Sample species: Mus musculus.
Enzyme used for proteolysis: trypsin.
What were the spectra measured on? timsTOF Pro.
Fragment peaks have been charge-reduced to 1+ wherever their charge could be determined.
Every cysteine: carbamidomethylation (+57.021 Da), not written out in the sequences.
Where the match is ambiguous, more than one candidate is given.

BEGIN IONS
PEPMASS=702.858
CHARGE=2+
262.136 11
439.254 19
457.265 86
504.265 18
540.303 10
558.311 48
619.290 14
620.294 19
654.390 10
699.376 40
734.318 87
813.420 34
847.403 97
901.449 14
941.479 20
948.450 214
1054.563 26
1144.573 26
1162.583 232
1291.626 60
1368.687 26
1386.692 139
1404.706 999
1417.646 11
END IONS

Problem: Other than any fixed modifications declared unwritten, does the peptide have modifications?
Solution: Yes, modified as follows: hydroxyisobutyrylation on K3.

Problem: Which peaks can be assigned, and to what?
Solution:
| m/z | ion |
|---|---|
| 262.136 | y2 |
| 439.254 | b3-H2O |
| 457.265 | b3 |
| 504.265 | y4 |
| 540.303 | b4-H2O |
| 558.311 | b4 |
| 619.290 | y5 |
| 734.318 | y6 |
| 847.403 | y7 |
| 901.449 | b7 |
| 948.450 | y8 |
| 1144.573 | y9-H2O |
| 1162.583 | y9 |
| 1291.626 | y10 |
| 1404.706 | prec |

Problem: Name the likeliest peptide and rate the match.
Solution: LEK(hib)TIDDLEDK - 0.90